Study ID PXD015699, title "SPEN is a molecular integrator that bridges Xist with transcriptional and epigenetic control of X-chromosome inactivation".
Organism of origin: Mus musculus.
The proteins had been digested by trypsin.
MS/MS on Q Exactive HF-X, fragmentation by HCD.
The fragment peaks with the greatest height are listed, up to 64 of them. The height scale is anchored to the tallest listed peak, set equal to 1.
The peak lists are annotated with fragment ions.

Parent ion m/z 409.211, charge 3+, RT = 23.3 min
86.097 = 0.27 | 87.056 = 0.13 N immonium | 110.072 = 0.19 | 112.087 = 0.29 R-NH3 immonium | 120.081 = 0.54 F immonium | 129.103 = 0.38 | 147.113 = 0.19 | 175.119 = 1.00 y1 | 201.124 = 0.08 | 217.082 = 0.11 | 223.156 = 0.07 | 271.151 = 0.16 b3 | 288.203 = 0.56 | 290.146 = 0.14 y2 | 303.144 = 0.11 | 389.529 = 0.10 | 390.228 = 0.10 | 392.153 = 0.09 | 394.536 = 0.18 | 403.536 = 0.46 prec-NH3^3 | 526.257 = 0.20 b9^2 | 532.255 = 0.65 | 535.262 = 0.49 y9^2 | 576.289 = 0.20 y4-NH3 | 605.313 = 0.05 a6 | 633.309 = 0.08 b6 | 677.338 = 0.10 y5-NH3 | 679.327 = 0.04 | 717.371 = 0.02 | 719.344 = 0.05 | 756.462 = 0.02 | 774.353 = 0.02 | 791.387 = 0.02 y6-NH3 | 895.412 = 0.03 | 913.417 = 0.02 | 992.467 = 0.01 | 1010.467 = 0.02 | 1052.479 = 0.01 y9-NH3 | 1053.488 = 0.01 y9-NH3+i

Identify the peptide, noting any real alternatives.
RGGFNTFRDR
Reliability: very strong, 99%

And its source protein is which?
Probable ATP-dependent RNA helicase DDX5 (Ddx5, Q61656), residues 502 to 511.